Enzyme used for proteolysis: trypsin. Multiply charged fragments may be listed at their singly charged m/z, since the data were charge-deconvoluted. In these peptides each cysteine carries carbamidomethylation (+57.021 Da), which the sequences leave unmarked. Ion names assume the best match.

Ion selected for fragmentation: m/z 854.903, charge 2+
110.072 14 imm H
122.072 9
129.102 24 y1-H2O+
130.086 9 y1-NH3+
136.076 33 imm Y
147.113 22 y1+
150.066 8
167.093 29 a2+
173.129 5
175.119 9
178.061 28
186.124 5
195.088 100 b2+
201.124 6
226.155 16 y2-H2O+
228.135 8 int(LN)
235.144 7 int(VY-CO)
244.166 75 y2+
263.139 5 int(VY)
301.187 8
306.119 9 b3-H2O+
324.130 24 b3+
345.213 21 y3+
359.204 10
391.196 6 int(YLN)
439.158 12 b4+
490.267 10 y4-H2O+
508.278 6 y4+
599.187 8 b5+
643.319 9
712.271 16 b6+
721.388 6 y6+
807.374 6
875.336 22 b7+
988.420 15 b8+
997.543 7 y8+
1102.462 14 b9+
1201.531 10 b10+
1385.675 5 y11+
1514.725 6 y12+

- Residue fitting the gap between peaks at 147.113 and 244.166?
  The difference is 97.053, which corresponds to proline (P), residue mass 97.053.

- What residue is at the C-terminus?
  K (lysine).

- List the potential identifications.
  GHEDCLYLNVYTPK (99%)

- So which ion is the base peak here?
  Assignment for m/z 195.088: b2+, i.e. the first 2 residues (GH), charge 1+.

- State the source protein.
  Carboxylic ester hydrolase (A0A5Q0TZ03, Spodoptera frugiperda), residues 78 to 91; it is shared, with other genes numbering 2.

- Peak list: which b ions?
  b2, b3, b4, b5, b6, b7, b8, b9 and b10.